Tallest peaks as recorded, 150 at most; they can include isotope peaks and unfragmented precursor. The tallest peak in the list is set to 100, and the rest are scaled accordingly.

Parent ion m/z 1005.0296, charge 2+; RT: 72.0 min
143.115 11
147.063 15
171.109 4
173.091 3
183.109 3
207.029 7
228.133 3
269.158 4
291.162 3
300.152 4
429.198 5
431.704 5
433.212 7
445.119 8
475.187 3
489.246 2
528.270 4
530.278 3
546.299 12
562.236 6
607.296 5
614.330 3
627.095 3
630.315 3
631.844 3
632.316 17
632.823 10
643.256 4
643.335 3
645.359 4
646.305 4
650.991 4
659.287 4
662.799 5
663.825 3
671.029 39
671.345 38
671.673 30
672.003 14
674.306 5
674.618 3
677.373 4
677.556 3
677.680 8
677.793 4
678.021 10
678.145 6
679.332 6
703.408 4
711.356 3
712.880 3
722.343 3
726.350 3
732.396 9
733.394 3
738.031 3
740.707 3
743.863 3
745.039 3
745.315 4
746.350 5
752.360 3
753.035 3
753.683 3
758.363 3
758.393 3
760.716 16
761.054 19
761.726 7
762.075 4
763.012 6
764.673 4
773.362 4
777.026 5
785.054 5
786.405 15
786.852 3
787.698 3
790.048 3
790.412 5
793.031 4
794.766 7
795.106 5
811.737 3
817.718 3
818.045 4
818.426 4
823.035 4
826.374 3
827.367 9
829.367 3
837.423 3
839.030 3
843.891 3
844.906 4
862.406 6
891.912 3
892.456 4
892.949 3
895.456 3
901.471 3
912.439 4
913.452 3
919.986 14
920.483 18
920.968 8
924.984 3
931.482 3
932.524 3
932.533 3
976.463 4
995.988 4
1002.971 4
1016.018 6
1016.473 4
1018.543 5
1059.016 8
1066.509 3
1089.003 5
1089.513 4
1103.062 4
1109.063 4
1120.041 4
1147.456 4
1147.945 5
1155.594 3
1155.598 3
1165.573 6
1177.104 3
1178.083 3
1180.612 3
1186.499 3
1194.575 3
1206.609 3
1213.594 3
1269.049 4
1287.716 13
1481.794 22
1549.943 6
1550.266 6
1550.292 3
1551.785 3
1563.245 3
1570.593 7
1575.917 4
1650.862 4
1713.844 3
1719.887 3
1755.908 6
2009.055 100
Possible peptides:
1) GIEEVGAVVHSIDEIAVGSK - 0.90
Modifications: none; Calculated monoisotopic mass: 2008.0477 Da; Precursor mass error: -1.5 ppm; Matched intensity: 23%; Bonds covered: 11 of 19; Source protein: DUF211 domain-containing protein (CPM_0786, A0A1N5U327); Species: Cuniculiplasma divulgatum; Residues the ladder does not order: G1-I2, S11-I12, E14-V17, G18-K20
Marked peaks: 143.115 = a2; 291.162 = y3; 300.152 = b3; 429.198 = b4; 528.270 = b5; 677.373 = y13^2; 703.408 = y7; 712.880 = y14^2; 732.396 = y15-18^2; 818.426 = y8; 919.986 = y18^2; 920.483 = y18^2 isotope; 1018.543 = y10; 1155.598 = y11; 1481.794 = y15; 2009.055 = prec

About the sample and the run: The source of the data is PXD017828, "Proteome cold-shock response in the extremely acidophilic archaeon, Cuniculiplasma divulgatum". organism=Cuniculiplasma divulgatum. The study asks how the acidophilic archaeon Cuniculiplasma divulgatum responds to a short cold shock. Triplicate exponential cultures grown at 37 °C were split; one half was placed at 0 °C for 3 h while the other half stayed at 37 °C, and intracellular proteomes were compared by label-free quantification. The sample: strain: S5 (JCM 30642T); material: cells; medium: modified DSMZ medium 88. The enzyme used for digestion was trypsin.